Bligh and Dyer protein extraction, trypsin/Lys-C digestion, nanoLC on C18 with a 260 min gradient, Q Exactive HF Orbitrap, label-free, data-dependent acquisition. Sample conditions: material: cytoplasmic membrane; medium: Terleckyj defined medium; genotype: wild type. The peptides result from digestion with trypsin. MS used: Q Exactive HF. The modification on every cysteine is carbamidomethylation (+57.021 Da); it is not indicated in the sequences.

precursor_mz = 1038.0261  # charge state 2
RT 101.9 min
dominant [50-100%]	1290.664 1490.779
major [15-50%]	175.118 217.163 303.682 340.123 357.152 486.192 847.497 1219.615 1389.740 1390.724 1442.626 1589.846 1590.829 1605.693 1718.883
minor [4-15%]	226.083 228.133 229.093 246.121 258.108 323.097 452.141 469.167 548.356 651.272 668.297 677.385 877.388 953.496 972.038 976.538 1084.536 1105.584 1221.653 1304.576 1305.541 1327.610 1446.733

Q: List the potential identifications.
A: NNQEVTVANEEGLEFLLR, 99%

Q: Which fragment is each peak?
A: 1290.664 y11+; 1490.779 y13+; 1389.740 y12+; 1589.846 y14+; 1219.615 y10+; 486.192 b4+; 357.152 b3+; 1718.883 y15+; 847.497 y7+; 340.123 b3-NH3+; 175.118 y1+; 1105.584 y9+; 976.538 y8+; 229.093 b2+; 668.297 b6-H2O+; 548.356 y4+; 258.108 internal-QE; 469.167 b4-NH3+; 677.385 y5+

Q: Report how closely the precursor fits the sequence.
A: Calculated m/z: 1038.0238; error: +2.2 ppm.

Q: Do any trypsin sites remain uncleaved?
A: Zero.